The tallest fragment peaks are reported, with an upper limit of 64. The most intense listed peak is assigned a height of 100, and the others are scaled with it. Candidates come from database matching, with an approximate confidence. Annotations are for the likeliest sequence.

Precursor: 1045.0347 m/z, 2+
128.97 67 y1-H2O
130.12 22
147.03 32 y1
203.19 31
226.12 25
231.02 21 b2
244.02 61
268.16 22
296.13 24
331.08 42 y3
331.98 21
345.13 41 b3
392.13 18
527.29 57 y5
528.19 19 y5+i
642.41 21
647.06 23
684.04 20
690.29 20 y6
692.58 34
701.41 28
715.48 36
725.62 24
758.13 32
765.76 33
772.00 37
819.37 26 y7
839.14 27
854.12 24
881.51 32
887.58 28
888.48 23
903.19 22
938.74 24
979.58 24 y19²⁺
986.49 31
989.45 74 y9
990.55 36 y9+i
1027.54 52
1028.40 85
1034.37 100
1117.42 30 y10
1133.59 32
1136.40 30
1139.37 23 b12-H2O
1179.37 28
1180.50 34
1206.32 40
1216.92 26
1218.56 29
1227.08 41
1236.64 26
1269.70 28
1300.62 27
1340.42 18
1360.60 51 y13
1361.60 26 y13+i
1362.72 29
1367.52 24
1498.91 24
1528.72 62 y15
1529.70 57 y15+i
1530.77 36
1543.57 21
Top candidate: MVNESPAGSVQGIEYPVAIK [firm, 99%]
Modifications: none; Molecular formula: C92H149N23O30S; Precursor mass error: -0.6 ppm; Cleavages seen: 12 of 19; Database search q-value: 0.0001; Source protein: L-2-hydroxyglutarate dehydrogenase, mitochondrial (XELAEV_18039619mg, A0A974C7W8); Location: 215-234; Protein's organism: Xenopus laevis; Neutral mass: 2088.055 Da

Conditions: organism=Xenopus laevis. Sample details: material: egg extract; extract: biotinylated H3.3 N-terminal tail peptide pull-down, streptavidin beads. The proteins were cleaved with trypsin. Instrument: Orbitrap Fusion (fragmentation by HCD). Expect fragment mass errors of up to 0.5 m/z.